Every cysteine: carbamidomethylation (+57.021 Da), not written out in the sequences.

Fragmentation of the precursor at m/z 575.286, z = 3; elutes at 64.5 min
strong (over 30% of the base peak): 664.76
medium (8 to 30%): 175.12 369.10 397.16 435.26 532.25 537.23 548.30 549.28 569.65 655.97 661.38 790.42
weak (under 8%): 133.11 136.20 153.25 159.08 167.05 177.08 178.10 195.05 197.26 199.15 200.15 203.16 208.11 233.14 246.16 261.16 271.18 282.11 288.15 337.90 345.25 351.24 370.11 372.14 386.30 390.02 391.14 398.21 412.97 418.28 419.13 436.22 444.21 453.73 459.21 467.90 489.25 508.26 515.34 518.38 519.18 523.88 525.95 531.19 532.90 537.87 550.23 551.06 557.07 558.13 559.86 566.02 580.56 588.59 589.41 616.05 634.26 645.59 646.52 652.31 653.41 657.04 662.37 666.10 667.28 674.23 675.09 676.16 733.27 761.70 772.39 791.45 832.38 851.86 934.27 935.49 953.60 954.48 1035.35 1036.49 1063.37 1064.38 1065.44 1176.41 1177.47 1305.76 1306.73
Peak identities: -
Top candidate: not identified

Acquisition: Species sampled: Sus scrofa domesticus. Recorded for this sample: strain: Duroc; material: seminal plasma extracellular vesicles; method: nano-LC C18, Orbitrap Fusion Lumos, positive mode, data-dependent acquisition. Enzyme: trypsin. Fragmentation technique: HCD. Fragment m/z values are accurate only to about 0.5.